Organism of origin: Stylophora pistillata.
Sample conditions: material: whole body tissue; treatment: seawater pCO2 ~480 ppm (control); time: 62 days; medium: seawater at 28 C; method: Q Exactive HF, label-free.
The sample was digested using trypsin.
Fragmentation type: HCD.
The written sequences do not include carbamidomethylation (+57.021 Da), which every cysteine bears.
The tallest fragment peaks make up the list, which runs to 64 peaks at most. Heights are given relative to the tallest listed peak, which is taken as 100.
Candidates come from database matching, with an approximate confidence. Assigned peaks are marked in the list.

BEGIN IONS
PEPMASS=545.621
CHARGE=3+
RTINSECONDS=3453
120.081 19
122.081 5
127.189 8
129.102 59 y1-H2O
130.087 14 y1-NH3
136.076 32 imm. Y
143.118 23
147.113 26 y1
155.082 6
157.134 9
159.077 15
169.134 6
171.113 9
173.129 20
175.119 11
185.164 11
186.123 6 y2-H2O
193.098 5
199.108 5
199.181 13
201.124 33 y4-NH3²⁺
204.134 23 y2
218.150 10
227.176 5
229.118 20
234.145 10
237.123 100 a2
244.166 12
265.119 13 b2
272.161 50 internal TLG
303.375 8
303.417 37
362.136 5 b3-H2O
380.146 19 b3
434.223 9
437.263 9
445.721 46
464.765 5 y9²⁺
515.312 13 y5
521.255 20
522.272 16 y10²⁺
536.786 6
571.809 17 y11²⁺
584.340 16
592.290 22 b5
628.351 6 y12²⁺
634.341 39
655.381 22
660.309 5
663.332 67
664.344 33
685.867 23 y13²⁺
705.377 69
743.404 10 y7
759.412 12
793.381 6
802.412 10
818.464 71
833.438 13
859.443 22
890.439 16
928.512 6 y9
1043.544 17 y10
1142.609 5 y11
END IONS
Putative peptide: TYDLVDGKNNPTLGK (99%)
Bond coverage: 9 of 14
From protein: Dysferlin (DYSF, A0A2B4S6K7)
Measured neutral mass: 1633.841 Da
Likely also present: KADIGVAM[+15.9949]GIAGSDVSK/3 at m/z 545.62, with y2 234.145, b6 584.340, y7 663.332, b8 802.412, y9 833.438